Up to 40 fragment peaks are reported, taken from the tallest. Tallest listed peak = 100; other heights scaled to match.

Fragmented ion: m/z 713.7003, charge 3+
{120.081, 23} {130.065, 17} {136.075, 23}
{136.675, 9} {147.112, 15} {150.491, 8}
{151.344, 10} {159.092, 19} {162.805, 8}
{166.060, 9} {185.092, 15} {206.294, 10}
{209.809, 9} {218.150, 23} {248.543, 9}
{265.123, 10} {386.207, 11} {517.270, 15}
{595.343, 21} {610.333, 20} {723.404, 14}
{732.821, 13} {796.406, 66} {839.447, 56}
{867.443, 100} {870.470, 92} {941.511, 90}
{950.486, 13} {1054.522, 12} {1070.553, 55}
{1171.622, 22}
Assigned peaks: 147.112 [y1], 218.150 [y2], 595.343 [y5], 723.404 [y6], 870.470 [y7], 941.511 [y8], 1070.553 [y9], 610.333 [b6], 796.406 [b7], 867.443 [b8], 950.486 [b9-H2O], 839.447 [a8], 120.081 [F immonium], 136.075 [Y immonium], 159.092 [W immonium]
Call: EVRPAGWATTEAFQTYLAK
Match probability: 99%
Next best: none
Chemical formula: C98H147N25O29; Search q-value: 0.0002

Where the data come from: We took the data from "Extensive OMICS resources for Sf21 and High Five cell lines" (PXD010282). Species in the dataset: Spodoptera frugiperda and Trichoplusia ni. Experimental condition: strain: High Five; material: cells; extract: tryptic peptides, high pH reversed-phase prefractionated; method: MaxQuant Andromeda peak list, HCD FTMS. Peptides were produced with trypsin as the protease. The peak lists were processed by MaxQuant, which moves fragments of known charge to their 1+ m/z.